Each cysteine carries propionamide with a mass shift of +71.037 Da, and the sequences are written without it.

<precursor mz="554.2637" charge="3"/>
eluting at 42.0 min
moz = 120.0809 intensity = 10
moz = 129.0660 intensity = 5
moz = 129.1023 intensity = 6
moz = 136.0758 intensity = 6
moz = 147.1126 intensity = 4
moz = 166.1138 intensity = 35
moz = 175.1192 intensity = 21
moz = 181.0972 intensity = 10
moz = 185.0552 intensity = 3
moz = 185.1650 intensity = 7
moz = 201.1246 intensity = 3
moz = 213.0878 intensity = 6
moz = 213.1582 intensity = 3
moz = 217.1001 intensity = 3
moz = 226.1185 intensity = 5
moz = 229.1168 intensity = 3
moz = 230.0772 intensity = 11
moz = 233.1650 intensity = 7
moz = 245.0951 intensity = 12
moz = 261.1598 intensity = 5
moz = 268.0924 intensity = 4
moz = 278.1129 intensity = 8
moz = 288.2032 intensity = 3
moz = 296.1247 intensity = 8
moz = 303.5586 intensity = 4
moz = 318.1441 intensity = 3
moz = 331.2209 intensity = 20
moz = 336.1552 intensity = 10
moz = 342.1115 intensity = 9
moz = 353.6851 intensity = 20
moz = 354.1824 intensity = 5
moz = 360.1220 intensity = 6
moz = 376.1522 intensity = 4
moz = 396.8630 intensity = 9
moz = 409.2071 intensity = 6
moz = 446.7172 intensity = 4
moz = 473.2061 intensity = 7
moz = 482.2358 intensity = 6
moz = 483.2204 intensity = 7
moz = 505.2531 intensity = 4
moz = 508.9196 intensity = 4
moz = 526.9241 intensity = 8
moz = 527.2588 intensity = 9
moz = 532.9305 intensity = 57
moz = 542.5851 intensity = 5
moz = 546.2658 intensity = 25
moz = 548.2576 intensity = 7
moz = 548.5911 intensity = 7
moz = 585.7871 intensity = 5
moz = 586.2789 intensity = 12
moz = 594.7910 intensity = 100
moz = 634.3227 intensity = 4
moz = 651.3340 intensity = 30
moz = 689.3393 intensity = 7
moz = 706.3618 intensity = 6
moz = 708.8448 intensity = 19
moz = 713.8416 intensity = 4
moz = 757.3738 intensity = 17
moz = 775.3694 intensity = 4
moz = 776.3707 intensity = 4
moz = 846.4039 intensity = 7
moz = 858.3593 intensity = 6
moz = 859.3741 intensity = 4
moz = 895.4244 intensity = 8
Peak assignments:
int GA	129.0660
imm. Y	136.0758
y2^2	166.1138
y1	175.1192
b2-CH4SO	181.0972
int DL-CO	201.1246
int PD	213.0878
a2	217.1001
int PGA	226.1185
int DL	229.1168
b2	245.0951
b3-CH4SO	296.1247
y2	331.2209
b3-H2O	342.1115
y5^2	353.6851
b3	360.1220
int PYD	376.1522
b4-CH4SO	409.2071
y7^2	446.7172
b4	473.2061
y8^2	482.2358
int PGAAGE	483.2204
y14^3	505.2531
precursor-CH4SO^3	532.9305
y10^2	546.2658
precursor-H2O^3	548.2576
precursor-NH3^3	548.5911
y11-H2O^2	585.7871
y11-NH3^2	586.2789
y11^2	594.7910
b7-CH4SO	634.3227
y12^2	651.3340
y5-NH3	689.3393
y5	706.3618
y13^2	708.8448
y14^2	757.3738
Possible identities:
- M[Oxidation]PDLPGAAGEPYDRR (confidence 0.99)
PTMs: oxidation on M1 | Formula: C70H109N21O24S | Theoretical neutral mass: 1659.7675 Da | Intensity explained: 75% | Order not fixed by the main ion series: G6-A7, G9-E10, P11-D13

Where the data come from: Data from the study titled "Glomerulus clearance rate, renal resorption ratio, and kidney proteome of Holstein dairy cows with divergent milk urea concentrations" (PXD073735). The sample was taken from Bos taurus. The sample: strain: German Holstein; material: kidney cortex and medulla; medium: total mixed ration, 15% crude protein. Proteolysis: trypsin. Instrument of acquisition: Q Exactive HF.